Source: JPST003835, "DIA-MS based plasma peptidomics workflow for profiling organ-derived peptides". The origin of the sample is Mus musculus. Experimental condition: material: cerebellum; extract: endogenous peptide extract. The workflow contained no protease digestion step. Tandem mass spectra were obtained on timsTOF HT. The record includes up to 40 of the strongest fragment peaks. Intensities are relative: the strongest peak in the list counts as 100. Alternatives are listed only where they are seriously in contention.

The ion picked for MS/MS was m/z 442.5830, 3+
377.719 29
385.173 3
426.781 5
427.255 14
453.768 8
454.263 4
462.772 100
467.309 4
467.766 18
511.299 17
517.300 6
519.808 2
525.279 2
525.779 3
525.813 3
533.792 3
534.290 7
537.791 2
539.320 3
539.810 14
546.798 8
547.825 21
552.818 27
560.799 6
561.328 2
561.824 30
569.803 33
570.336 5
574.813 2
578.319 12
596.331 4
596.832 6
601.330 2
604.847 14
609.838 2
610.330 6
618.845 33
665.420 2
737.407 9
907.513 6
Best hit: AVGVRLRGDPTNA [0.90]
Error: +4.5 ppm
Intensity explained: 59%
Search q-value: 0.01
Protein: Hexokinase-1 (Hk1, P17710)
Residues: 962-974
Peak identities: 385.17 (y4-NH3); 453.77 (b9-H2O++); 454.26 (b9-NH3++); 462.77 (b9++); 511.30 (b10++); 552.82 (b11-H2O++); 561.82 (b11++); 569.80 (y11-NH3++); 578.32 (y11++); 609.84 (b12-H2O++); 610.33 (b12-NH3++); 618.85 (b12++); 907.51 (b9-NH3)